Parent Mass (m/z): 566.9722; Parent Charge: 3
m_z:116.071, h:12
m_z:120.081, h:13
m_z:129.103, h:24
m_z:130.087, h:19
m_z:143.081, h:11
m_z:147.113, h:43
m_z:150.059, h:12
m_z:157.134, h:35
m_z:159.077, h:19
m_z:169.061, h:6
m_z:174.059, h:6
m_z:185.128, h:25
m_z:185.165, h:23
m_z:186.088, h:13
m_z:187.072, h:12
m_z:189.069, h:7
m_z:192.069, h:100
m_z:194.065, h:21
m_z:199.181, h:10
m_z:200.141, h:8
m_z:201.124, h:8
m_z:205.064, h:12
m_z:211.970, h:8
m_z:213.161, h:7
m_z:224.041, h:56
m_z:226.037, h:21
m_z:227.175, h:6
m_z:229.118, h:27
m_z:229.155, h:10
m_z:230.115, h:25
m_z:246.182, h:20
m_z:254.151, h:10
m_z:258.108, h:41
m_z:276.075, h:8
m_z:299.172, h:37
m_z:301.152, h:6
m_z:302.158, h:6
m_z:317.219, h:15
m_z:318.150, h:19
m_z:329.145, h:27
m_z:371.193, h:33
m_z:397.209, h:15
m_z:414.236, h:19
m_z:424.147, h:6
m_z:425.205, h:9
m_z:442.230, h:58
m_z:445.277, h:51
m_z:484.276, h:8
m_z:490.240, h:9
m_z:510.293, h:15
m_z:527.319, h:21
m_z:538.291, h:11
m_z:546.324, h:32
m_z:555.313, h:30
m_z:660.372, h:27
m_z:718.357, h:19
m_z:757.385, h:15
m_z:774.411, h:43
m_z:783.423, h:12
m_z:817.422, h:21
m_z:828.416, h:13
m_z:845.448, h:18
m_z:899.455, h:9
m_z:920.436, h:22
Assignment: LANE[+14.0157]ILDAANNTGAAVK (fairly confident)
Modified residues: methylation on E4
Calculated monoisotopic mass: 1697.8948 Da
Cleavages seen: 13 of 16
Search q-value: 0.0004
Protein: Small ribosomal subunit protein uS7 (rpsG, P21469)
Protein positions: 120-136
Observed mass: 1697.895 Da
Order not fixed by the main ion series: L1-A2, L6-D7, G13-A14
Peak annotations:
m_z:116.071, h:12, assignment:?
m_z:120.081, h:13, assignment:?
m_z:129.103, h:24, assignment:y1-H2O
m_z:130.087, h:19, assignment:y1-NH3
m_z:143.081, h:11, assignment:AA internal
m_z:147.113, h:43, assignment:y1
m_z:150.059, h:12, assignment:?
m_z:157.134, h:35, assignment:a2
m_z:159.077, h:19, assignment:TG internal
m_z:169.061, h:6, assignment:?
m_z:174.059, h:6, assignment:?
m_z:185.128, h:25, assignment:b2
m_z:185.165, h:23, assignment:?
m_z:186.088, h:13, assignment:AN internal
m_z:187.072, h:12, assignment:DA internal
m_z:189.069, h:7, assignment:?
m_z:192.069, h:100, assignment:?
m_z:194.065, h:21, assignment:?
m_z:199.181, h:10, assignment:IL-CO internal
m_z:200.141, h:8, assignment:?
m_z:201.124, h:8, assignment:LD-CO internal
m_z:205.064, h:12, assignment:?
m_z:211.970, h:8, assignment:?
m_z:213.161, h:7, assignment:?
m_z:224.041, h:56, assignment:?
m_z:226.037, h:21, assignment:?
m_z:227.175, h:6, assignment:IL internal
m_z:229.118, h:27, assignment:LD internal
m_z:229.155, h:10, assignment:y2-NH3
m_z:230.115, h:25, assignment:TGA internal
m_z:246.182, h:20, assignment:y2
m_z:254.151, h:10, assignment:?
m_z:258.108, h:41, assignment:NE[+14.0157] internal
m_z:276.075, h:8, assignment:?
m_z:299.172, h:37, assignment:b3
m_z:301.152, h:6, assignment:TGAA internal
m_z:302.158, h:6, assignment:?
m_z:317.219, h:15, assignment:y3
m_z:318.150, h:19, assignment:?
m_z:329.145, h:27, assignment:ANE[+14.0157] internal
m_z:371.193, h:33, assignment:NE[+14.0157]I internal
m_z:397.209, h:15, assignment:?
m_z:414.236, h:19, assignment:a4
m_z:424.147, h:6, assignment:?
m_z:425.205, h:9, assignment:b4-NH3
m_z:442.230, h:58, assignment:b4
m_z:445.277, h:51, assignment:y5
m_z:484.276, h:8, assignment:NE[+14.0157]IL internal
m_z:490.240, h:9, assignment:?
m_z:510.293, h:15, assignment:?
m_z:527.319, h:21, assignment:a5
m_z:538.291, h:11, assignment:b5-NH3
m_z:546.324, h:32, assignment:y6
m_z:555.313, h:30, assignment:b5
m_z:660.372, h:27, assignment:y7
m_z:718.357, h:19, assignment:?
m_z:757.385, h:15, assignment:y8-NH3
m_z:774.411, h:43, assignment:y8
m_z:783.423, h:12, assignment:b7
m_z:817.422, h:21, assignment:?
m_z:828.416, h:13, assignment:y9-NH3
m_z:845.448, h:18, assignment:y9
m_z:899.455, h:9, assignment:y10-NH3
m_z:920.436, h:22, assignment:?

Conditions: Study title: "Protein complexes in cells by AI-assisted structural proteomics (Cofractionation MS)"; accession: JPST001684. Sample source (organism): Bacillus subtilis subsp. subtilis str. 168. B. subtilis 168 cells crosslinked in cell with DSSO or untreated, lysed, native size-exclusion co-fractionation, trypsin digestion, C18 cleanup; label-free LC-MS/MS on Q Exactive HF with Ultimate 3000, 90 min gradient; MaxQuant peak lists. Proteolysis: trypsin.